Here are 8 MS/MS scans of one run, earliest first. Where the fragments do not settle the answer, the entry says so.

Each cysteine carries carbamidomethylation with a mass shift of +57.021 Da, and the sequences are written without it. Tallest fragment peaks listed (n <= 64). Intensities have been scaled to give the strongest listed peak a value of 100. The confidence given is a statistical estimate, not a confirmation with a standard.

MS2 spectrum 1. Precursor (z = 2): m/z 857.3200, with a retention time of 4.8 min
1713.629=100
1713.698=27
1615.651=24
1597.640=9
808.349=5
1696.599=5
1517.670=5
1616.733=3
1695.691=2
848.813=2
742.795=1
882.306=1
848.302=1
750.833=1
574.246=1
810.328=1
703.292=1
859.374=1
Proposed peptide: NDKSEEEQSSS[Phospho]S[Phospho]VK (0.15); or NDKSEEEQSS[Phospho]SS[Phospho]VK (0.15); or NDKSEEEQS[Phospho]SS[Phospho]SVK (0.15); or NDKSEEEQS[Phospho]SSS[Phospho]VK (0.15); or another sequence or form (0.40)
The site of the modification is ambiguous.
Observed mass: 1712.625 Da
Matched peaks (best match):
| m/z | ion |
|---|---|
| 574.246 | b(5) |
| 703.292 | b(6) |
| 742.795 | y(12)++ |
| 848.302 | prec-H2O++ |
| 848.813 | prec-NH3++ |
| 882.306 | y(7) |
| 1713.629 | prec |

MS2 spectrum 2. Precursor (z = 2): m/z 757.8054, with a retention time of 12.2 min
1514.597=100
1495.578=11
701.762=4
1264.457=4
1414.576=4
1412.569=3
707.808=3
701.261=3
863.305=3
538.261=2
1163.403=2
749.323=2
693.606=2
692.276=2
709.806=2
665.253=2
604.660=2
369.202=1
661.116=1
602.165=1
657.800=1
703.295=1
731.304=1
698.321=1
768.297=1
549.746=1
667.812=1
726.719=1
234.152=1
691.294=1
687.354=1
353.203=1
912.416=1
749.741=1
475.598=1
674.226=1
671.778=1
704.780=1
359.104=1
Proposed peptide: IHTGENPYECS[Phospho]K (0.55); or IHTGENPY[Phospho]ECSK (0.35)
The site of the modification is ambiguous.
From protein: Zinc finger protein 391 (ZNF391, Q9UJN7); Observed mass: 1513.596 Da
Matched peaks (best match):
| m/z | ion |
|---|---|
| 538.261 | b(5) |
| 701.261 | y(11)++ |
| 701.762 | y(11)++ isotope |
| 863.305 | y(6) |
| 912.416 | b(8) |
| 1163.403 | y(9) |
| 1264.457 | y(10) |
| 1514.597 | prec |

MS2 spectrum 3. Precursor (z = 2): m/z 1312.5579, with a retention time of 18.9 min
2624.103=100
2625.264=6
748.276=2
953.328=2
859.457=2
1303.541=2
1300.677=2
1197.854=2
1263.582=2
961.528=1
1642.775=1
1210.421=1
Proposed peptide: MAEESSSSSSSSS[Phospho]PTAATSQQQQLK (0.20); or MAEESSSSSSSS[Phospho]SPTAATSQQQQLK (0.05); or MAEESSSSSSS[Phospho]SSPTAATSQQQQLK (0.05); or MAEESSSSSS[Phospho]SSSPTAATSQQQQLK (0.05); or another sequence or form (0.65)
The site of the modification is ambiguous.
Observed mass: 2623.101 Da
Matched peaks (best match):
| m/z | ion |
|---|---|
| 859.457 | y(7) |
| 1263.582 | prec-H3PO4++ |
| 1300.677 | y(12) |
| 1303.541 | prec-H2O++ |
| 2624.103 | prec |

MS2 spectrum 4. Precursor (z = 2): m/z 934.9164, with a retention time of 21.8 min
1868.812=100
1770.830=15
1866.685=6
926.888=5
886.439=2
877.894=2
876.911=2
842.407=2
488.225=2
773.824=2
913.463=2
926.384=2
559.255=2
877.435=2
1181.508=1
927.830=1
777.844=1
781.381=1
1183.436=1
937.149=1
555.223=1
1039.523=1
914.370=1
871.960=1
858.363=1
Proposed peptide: DIQMAETS[Phospho]PEGTKPER (0.75); or DIQMAET[Phospho]SPEGTKPER (0.10); or another sequence or form (0.15)
The site of the modification is ambiguous.
From protein: ATPase MORC2 (MORC2, Q9Y6X9); Observed mass: 1867.818 Da
Matched peaks (best match):
| m/z | ion |
|---|---|
| 488.225 | b(4) |
| 559.255 | b(5) |
| 858.363 | b(8)-H3PO4 |
| 913.463 | y(8) |
| 926.384 | prec-NH3++ |
| 1181.508 | y(10) |
| 1868.812 | prec |

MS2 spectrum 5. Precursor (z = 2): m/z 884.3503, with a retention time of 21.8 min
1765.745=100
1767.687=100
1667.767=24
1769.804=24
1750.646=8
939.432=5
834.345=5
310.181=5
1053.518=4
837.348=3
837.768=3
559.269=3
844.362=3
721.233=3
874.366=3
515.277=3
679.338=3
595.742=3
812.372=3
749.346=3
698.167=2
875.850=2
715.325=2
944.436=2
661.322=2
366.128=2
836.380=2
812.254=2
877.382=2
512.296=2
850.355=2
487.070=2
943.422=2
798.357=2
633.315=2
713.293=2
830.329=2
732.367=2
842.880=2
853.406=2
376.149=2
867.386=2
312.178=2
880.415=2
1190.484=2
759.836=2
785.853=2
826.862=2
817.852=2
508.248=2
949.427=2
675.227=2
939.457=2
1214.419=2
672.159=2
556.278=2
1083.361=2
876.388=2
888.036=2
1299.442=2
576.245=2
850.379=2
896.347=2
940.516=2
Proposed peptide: YY[Phospho]QT[Phospho]IGNHASYYK (0.50); or another sequence or form (0.50)
Observed mass: 1766.686 Da
Matched peaks:
| m/z | ion |
|---|---|
| 310.181 | y(2) |
| 698.167 | b(4)-H2O |
| 721.233 | b(11)-NH3++ |
| 939.432 | y(8) |
| 1767.687 | prec |

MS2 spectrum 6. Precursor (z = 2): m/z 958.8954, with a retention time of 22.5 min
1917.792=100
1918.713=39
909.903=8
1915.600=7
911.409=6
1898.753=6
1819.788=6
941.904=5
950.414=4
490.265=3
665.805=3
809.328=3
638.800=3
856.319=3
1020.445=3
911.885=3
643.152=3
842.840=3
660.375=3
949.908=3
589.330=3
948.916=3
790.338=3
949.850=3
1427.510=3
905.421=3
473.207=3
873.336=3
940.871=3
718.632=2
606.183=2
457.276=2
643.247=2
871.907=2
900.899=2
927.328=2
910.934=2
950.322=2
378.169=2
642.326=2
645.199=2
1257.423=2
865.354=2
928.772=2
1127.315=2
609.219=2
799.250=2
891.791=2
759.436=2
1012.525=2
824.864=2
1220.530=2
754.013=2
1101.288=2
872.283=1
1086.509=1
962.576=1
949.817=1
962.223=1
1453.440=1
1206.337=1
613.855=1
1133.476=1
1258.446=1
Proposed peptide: TAKDS[Phospho]DDDDDVAVTVDR (0.65); or T[Phospho]AKDSDDDDDVAVTVDR (0.25)
The site of the modification is ambiguous.
From protein: Syntaxin-1A (STX1A, Q16623); Observed mass: 1915.776 Da
Matched peaks (best match):
| m/z | ion |
|---|---|
| 490.265 | y(4) |
| 589.330 | y(5) |
| 660.375 | y(6) |
| 759.436 | y(7) |
| 909.903 | prec-H3PO4++ |
| 1086.509 | y(10)-H2O |
| 1257.423 | b(11) |
| 1427.510 | b(13) |

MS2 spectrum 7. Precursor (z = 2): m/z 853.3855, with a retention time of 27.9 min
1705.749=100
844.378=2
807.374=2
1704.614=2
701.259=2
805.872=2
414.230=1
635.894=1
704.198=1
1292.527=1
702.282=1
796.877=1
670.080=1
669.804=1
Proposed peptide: VKGEEIY[Phospho]SMDEGIR (0.55); or another sequence or form (0.45)
Observed mass: 1704.756 Da
Matched peaks:
| m/z | ion |
|---|---|
| 414.230 | b(4) |
| 701.259 | b(12)-NH3++ |
| 702.282 | y(11)-H2O++ |
| 807.374 | y(7) |
| 844.378 | prec-H2O++ |
| 1292.527 | y(10) |
| 1705.749 | prec |

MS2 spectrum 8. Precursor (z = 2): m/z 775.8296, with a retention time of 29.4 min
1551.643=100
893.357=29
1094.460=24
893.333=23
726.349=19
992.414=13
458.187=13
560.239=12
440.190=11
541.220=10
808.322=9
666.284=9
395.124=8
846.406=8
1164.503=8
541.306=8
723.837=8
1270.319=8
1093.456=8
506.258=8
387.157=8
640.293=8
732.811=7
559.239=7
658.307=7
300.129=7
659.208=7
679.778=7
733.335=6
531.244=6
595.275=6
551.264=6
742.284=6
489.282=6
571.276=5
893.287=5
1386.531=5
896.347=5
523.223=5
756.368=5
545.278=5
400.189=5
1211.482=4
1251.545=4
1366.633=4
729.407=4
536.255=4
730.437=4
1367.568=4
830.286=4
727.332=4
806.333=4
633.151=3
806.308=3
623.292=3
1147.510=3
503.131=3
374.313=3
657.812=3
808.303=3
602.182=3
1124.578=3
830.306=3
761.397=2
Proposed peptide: SPDSATVSGY[Phospho]DIMK (0.95)
Share of listed intensity explained: 27%; From protein: Myosin phosphatase Rho-interacting protein (MPRIP, Q6WCQ1); Observed mass: 1549.645 Da; Order not shown by the fragments: S1-D3, G9-Y10, D11-K14
Matched peaks:
| m/z | ion |
|---|---|
| 387.157 | b(4) |
| 458.187 | b(5) |
| 506.258 | y(4) |
| 531.244 | a(6) |
| 541.220 | b(6)-H2O |
| 559.239 | b(6) |
| 571.276 | internal PDSATV |
| 640.293 | b(7)-H2O |
| 658.307 | b(7) |
| 727.332 | b(8)-H2O |
| 806.308 | y(6) |
| 893.357 | y(7) |
| 992.414 | y(8) |
| 1093.456 | y(9) |
| 1164.503 | y(10) |
| 1251.545 | y(11) |
| 1386.531 | b(13)-H2O |

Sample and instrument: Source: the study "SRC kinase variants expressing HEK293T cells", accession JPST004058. The sample was sourced from Homo sapiens. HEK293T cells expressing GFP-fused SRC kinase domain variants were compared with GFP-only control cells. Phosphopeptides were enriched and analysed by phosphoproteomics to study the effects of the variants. The sample: strain: HEK293T; material: cell lysate; extract: TiO2 phosphopeptide enrichment. Proteins were digested with trypsin.